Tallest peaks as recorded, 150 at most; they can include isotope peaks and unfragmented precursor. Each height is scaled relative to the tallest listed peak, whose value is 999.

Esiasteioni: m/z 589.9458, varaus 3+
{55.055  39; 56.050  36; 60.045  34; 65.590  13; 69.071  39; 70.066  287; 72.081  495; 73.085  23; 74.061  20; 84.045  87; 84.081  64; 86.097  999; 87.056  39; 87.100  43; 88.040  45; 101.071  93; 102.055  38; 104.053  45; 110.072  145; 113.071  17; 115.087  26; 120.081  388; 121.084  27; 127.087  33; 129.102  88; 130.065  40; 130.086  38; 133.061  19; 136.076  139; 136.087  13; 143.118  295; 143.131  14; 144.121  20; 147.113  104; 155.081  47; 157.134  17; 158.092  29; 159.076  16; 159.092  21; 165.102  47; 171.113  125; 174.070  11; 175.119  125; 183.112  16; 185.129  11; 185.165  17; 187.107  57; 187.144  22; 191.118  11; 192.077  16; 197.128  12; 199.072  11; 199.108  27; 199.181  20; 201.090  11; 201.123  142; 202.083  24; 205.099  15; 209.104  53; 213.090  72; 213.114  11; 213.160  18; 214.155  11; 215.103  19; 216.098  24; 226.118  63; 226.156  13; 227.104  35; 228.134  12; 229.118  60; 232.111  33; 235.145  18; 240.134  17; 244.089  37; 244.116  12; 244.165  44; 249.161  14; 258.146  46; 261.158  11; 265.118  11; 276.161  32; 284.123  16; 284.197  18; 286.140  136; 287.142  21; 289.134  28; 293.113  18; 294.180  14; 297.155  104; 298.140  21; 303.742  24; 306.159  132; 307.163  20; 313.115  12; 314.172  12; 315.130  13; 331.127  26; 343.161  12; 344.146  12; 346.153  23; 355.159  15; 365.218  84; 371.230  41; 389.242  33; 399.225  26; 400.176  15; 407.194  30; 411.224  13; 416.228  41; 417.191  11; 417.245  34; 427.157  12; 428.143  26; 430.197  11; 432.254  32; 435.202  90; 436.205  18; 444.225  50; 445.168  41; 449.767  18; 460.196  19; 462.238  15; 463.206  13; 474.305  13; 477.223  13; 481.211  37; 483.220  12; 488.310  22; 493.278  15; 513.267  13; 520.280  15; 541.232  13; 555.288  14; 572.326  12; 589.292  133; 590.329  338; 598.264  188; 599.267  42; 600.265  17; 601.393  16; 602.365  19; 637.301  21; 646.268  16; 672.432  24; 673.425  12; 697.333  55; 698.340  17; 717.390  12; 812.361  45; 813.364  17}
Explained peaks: 60.045 (imm. S), 72.081 (imm. V), 73.085 (imm. V isotope), 84.045 (imm. E-H2O), 86.097 (imm. L/I), 87.056 (imm. N), 87.100 (imm. L/I isotope), 88.040 (imm. D), 101.071 (imm. Q), 102.055 (imm. E), 104.053 (imm. M), 136.076 (imm. Y), 143.118 (a2), 144.121 (a2 isotope), 158.092 (y1-NH3), 171.113 (b2), 175.119 (y1), 187.107 (internal DV-CO), 201.123 (internal LD-CO), 202.083 (internal NS), 215.103 (internal DV), 216.098 (internal SQ), 228.134 (internal IN), 229.118 (internal LD), 258.146 (a3), 265.118 (internal YE-CO), 286.140 (b3), 287.142 (b3 isotope), 289.134 (y2-NH3), 293.113 (internal YE), 306.159 (y2), 307.163 (y2 isotope), 313.115 (internal SQD-H2O), 331.127 (internal SQD), 343.161 (internal DIN), 344.146 (internal DID), 371.230 (a4), 399.225 (b4), 417.191 (y3-H2O), 435.202 (y3), 436.205 (y3 isotope), 445.168 (internal NSQD), 513.267 (b5), 598.264 (y4), 599.267 (y4 isotope), 600.265 (y4 2nd isotope), 697.333 (y5), 698.340 (y5 isotope), 812.361 (y6), 813.364 (y6 isotope)
Assignment: GLDINSQDIDVYEMR (very strong)
Modifications: none; Chemical formula: C74H118N20O28S; Theoretical neutral mass: 1766.8145 Da; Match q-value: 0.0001; Species: Fructobacillus tropaeoli; Order not shown by the fragments: G1-L2, S6-I9

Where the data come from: Sample species: Fructobacillus tropaeoli. Conditions of this sample: strain: CRL 2034; material: cell-free extract; medium: MRSf; time: 24 h growth; extract: size-exclusion chromatography selenium peak fraction, trypsin digest. Digestion protease: trypsin. Acquisition details: instrument Q Exactive HF, fragmentation HCD.